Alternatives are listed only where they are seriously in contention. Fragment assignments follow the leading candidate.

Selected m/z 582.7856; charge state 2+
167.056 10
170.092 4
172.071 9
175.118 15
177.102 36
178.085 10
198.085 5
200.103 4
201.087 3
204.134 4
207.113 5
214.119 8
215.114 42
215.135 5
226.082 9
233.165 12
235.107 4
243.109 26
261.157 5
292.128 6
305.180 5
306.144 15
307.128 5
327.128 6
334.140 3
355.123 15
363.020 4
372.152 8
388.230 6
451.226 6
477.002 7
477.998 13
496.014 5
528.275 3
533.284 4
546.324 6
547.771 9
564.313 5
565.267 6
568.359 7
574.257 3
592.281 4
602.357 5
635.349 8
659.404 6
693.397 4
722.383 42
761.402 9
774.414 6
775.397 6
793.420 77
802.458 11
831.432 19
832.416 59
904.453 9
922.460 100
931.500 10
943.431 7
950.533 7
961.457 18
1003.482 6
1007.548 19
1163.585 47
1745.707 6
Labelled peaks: y1 +R = 175.12; y3 +FE = 451.23; y4 +L = 564.31; y5 +A = 635.35; y6 +S = 722.38; y7 +A = 793.42; y8 +E = 922.46; b1 +[Carbamidomethyl]-N = 172.07; b2 +A = 243.11; b3 +E = 372.15; y8-H2O = 904.45; b2-NH3 = 226.08; b3-NH3 = 355.12; a2 = 215.11; internal AE = 201.09; internal LF-CO = 233.17; internal LF = 261.16
Best candidate: [Carbamidomethyl]-NAEASALFER (prob. 0.60); alternatively another sequence or form (prob. 0.40)
Precursor neutral mass: 1163.557 Da

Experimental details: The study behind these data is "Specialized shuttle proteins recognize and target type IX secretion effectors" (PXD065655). Material from Flavobacterium johnsoniae was analysed. Sample conditions: strain: CJ1827 (streptomycin-resistant derivative of ATCC 17061); material: cell lysate; medium: Casitone Yeast Extract (CYE); extract: anti-GFP co-immunoprecipitation after DSSO cross-linking. Digest: trypsin. Data acquired on Q Exactive Plus. Peaks come from MaxQuant's processed lists, in which most multiply charged fragments are given as 1+.